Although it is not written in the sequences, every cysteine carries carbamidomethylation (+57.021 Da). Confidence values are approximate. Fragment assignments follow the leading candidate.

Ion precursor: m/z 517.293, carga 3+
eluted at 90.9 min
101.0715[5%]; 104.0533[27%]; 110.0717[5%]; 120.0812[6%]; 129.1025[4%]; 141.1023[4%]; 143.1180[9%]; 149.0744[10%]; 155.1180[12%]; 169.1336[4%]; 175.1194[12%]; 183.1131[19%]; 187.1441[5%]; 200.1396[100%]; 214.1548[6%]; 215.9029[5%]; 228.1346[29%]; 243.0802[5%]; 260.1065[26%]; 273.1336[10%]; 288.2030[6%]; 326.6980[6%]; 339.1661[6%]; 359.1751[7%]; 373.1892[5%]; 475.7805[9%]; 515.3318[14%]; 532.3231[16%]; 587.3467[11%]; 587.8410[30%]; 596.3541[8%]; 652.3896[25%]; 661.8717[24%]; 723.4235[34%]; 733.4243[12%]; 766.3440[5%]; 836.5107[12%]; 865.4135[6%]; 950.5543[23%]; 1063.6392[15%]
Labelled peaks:
- 101.0715: imm Q
- 104.0533: imm M
- 110.0717: imm H
- 175.1194: y1
- 200.1396: a2
- 228.1346: b2
- 260.1065: MQ internal
- 288.2030: y2
- 326.6980: y5++
- 359.1751: b3
- 373.1892: LMQ internal
- 475.7805: y8++
- 515.3318: y4
- 532.3231: y9++
- 587.8410: y10-NH3++
- 596.3541: y10++
- 652.3896: y5
- 661.8717: y11++
- 723.4235: y6
- 836.5107: y7
- 950.5543: y8
- 1063.6392: y9
Possible identities:
  NLMQLNLAHNILR [0.99]
PTMs: none; Molecular formula: C67H116N22O18S; Calculated mass: 1548.8559 Da; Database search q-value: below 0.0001; Organism: Mus musculus

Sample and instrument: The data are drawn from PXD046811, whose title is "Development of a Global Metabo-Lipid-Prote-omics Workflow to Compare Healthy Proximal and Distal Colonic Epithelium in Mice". The sample was obtained from Mus musculus. Sample details: genotype: wild type; health: healthy. Digestion was done with trypsin. Spectra from Q Exactive HF-X, fragmentation method HCD.